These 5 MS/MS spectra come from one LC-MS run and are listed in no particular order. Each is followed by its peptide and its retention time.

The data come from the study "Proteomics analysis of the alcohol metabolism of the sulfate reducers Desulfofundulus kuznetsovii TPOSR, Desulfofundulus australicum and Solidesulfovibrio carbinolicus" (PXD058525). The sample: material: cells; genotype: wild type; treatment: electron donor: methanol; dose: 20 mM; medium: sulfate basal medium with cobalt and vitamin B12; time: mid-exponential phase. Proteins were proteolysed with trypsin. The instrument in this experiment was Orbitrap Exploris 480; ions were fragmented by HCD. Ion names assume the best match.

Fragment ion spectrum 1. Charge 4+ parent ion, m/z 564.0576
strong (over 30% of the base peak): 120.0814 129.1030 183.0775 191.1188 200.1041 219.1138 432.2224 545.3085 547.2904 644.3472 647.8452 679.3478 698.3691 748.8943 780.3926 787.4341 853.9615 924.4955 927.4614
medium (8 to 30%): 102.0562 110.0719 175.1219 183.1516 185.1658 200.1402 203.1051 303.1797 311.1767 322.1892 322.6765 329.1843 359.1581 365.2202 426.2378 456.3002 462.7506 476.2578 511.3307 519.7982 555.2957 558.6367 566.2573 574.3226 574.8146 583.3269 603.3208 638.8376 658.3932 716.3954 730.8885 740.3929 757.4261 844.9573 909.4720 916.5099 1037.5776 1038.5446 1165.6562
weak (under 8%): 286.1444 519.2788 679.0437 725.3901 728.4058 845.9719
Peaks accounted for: 102.0562 is Imm-E, 110.0719 is Imm-H, 120.0814 is Imm-F, 175.1219 is y1, 191.1188 is a2, 200.1402 is int AK, 203.1051 is int TT, 219.1138 is b2, 303.1797 is y3, 322.6765 is b6^2, 329.1843 is int AKE, 359.1581 is int TEQ, 426.2378 is int AKEP, 432.2224 is y4, 462.7506 is y8^2, 545.3085 is y5, 547.2904 is b5, 574.3226 is y10-H2O^2, 574.8146 is y10-NH3^2, 583.3269 is y10^2, 638.8376 is y11-H2O^2, 644.3472 is b6, 647.8452 is y11^2, 658.3932 is y6, 679.0437 is y18^3, 698.3691 is y12^2, 748.8943 is y13^2, 757.4261 is b7, 787.4341 is y7, 844.9573 is y15-H2O^2, 853.9615 is y15^2, 909.4720 is y16-H2O^2, 924.4955 is y8, 1037.5776 is y9
Possible sequences: {"AFAKEPLTTEQIHELLEAGR": 0.99}
Probably mixed in: AQFTLEDFR, charge 2, m/z 563.78; its peaks: 200.1041 is b2, 322.1892 is y2, 566.2573 is y4, 679.3478 is y5, 780.3926 is y6, 927.4614 is y7
Recorded at 32.3 min

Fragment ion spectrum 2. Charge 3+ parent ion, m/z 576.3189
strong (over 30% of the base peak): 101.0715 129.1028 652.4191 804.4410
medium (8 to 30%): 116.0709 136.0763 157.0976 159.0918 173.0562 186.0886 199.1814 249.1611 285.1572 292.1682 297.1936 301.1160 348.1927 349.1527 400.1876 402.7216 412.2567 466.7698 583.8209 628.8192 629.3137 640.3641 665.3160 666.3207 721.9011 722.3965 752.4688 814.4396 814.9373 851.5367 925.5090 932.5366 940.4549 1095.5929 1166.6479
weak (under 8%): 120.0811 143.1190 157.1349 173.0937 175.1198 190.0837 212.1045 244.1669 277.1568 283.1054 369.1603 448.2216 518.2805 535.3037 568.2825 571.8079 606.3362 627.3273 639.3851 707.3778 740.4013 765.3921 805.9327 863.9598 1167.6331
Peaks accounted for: 101.0715 is Imm-Q, 120.0811 is Imm-F, 129.1028 is a2, 136.0763 is Imm-Y, 157.0976 is b2, 173.0937 is int TA, 175.1198 is y1, 186.0886 is int GQ, 249.1611 is int YI-CO, 277.1568 is int YI, 285.1572 is b3, 292.1682 is int YK, 348.1927 is int YIA, 349.1527 is int GQY, 402.7216 is y8^2, 448.2216 is b4, 466.7698 is y9^2, 518.2805 is y5-NH3, 535.3037 is y5, 583.8209 is y11^2, 606.3362 is y6, 640.3641 is y12^2, 707.3778 is y7, 721.9011 is y13^2, 722.3965 is y13^2 M+1, 804.4410 is y8, 805.9327 is y15-NH3^2, 814.4396 is y15^2, 814.9373 is y15^2 M+1, 932.5366 is y9, 1095.5929 is y10, 1166.6479 is y11
Possible sequences: {"VGQYIAYKPTAFAAAR": 0.99}
Recorded at 25.6 min

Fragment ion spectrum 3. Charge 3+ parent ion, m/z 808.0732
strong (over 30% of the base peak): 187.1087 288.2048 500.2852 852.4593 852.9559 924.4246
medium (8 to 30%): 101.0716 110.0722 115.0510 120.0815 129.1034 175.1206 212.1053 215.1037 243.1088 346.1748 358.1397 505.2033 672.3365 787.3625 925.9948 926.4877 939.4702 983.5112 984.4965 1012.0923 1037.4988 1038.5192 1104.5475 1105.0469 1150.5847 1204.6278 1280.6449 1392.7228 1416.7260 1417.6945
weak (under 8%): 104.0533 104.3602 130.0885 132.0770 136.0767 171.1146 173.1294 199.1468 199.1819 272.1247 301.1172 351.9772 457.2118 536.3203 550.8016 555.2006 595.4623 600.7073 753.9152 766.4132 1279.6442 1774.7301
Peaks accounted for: 101.0716 is Imm-Q, 110.0722 is Imm-H, 115.0510 is int GG, 120.0815 is Imm-F, 175.1206 is y1, 187.1087 is a2, 215.1037 is b2, 243.1088 is int GGQ, 272.1247 is b3, 288.2048 is y2, 301.1172 is int GQD, 358.1397 is int GGQD, 457.2118 is b5, 500.2852 is y4, 555.2006 is b6-NH3, 672.3365 is y6, 787.3625 is y7, 852.4593 is y15^2, 852.9559 is y15^2 M+1, 924.4246 is y8, 925.9948 is y16^2, 983.5112 is y17^2, 1037.4988 is y9, 1038.5192 is y18-H2O^2, 1104.5475 is y20^2, 1105.0469 is y20^2 M+1, 1150.5847 is y10, 1279.6442 is y11, 1280.6449 is y11 M+1, 1392.7228 is y12
Possible sequences: {"DVGGQDFPTLLELLHDGDPDIR": 0.99}
Recorded at 49.8 min

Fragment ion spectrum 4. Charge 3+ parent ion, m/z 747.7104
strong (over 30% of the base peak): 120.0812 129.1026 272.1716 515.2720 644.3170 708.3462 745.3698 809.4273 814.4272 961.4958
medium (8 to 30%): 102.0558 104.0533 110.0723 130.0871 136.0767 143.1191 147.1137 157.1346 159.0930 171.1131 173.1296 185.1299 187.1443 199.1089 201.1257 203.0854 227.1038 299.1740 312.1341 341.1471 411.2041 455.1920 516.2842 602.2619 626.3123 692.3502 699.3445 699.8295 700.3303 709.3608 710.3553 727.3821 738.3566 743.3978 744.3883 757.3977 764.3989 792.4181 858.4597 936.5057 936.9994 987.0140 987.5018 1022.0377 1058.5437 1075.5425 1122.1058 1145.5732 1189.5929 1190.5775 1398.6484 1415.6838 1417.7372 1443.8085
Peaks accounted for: 102.0558 is Imm-E, 120.0812 is Imm-F, 143.1191 is int GL-CO, 157.1346 is a2, 159.0930 is Imm-W, 171.1131 is int GL, 173.1296 is int TV-CO, 185.1299 is b2, 199.1089 is int PE-CO, 201.1257 is int TV, 227.1038 is int PE, 272.1716 is y2, 299.1740 is b3, 341.1471 is int PEN, 455.1920 is int PENN, 515.2720 is y4, 602.2619 is int PENNF, 626.3123 is y5-H2O, 644.3170 is y5, 699.3445 is y12-H2O^2, 699.8295 is y12-NH3^2, 700.3303 is y12-NH3^2 M+1, 708.3462 is y12^2, 709.3608 is b7-H2O, 710.3553 is b7-NH3, 727.3821 is b7, 757.3977 is y6, 809.4273 is b8-NH3, 814.4272 is y7, 961.4958 is y8, 1075.5425 is y9, 1189.5929 is y10, 1398.6484 is y12-NH3, 1415.6838 is y12
Possible sequences: {"ALNVNNTVPENNFGLEGWPR": 0.99}
Recorded at 37.0 min

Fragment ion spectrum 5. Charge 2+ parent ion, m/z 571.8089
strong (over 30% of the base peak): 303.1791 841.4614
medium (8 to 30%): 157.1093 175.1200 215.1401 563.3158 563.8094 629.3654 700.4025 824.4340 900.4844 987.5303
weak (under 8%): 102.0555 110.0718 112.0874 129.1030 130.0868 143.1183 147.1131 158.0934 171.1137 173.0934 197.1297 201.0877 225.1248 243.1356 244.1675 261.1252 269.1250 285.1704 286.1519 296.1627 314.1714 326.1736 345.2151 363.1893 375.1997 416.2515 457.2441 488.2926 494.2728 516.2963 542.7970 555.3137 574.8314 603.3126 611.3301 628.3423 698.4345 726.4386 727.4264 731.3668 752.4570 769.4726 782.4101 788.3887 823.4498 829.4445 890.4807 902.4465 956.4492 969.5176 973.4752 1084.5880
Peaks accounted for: 102.0555 is a1, 129.1030 is y1-H2O, 130.0868 is y1-NH3, 147.1131 is y1, 215.1401 is a2, 225.1248 is b2-H2O, 243.1356 is b2, 244.1675 is y2, 296.1627 is b3-H2O, 314.1714 is b3, 345.2151 is y3, 416.2515 is y4, 555.3137 is y6-NH3, 629.3654 is y7, 700.4025 is y8, 829.4445 is y9, 900.4844 is y10
Possible sequences: {"ELAEAGGVATPK": 0.99}
Probably mixed in: RPYVPLDQR, charge 2, m/z 572.32; its peaks: 175.1200 is y1, 303.1791 is y2, 516.2963 is b4, 628.3423 is y5, 726.4386 is b6, 841.4614 is b7, 890.4807 is y7, 969.5176 is b8, 987.5303 is y8
Recorded at 15.3 min